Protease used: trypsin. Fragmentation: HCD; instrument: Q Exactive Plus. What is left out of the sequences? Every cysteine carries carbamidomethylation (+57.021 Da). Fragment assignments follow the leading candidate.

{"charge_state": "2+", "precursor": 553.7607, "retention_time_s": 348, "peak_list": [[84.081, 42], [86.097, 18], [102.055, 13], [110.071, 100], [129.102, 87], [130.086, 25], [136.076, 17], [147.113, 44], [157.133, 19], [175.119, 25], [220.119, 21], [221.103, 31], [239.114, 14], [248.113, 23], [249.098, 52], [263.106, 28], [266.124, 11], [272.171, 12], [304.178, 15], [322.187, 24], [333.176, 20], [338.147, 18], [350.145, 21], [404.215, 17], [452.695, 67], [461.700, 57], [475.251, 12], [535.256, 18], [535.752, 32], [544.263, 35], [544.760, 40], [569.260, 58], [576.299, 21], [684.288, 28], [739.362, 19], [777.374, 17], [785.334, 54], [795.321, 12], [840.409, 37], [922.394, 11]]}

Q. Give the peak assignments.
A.
- y1 +R, 175.12
- y2 +P, 272.17
- y4 +HC, 569.26
- y5 +D, 684.29
- y6 +T, 785.33
- y7 +H, 922.39
- y7²⁺, 461.70
- b3 +ALH, 322.19
- y7-H2O²⁺, 452.70
- b3-H2O, 304.18
- a2, 157.13
- p-H2O²⁺, 544.76
- internal-HT-H2O, 221.10
- internal-HT, 239.11
- imm(L/I), 86.10
- imm(H), 110.07

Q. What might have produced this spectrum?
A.
#1 ALHTDHCPR (prob. 99%)

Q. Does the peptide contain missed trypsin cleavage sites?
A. No missed sites.

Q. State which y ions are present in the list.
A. y1, y2, y4, y5, y6 and y7.

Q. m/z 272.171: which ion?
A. mz=272.171; ion=y2; description=the last 2 residues (PR), charge 1+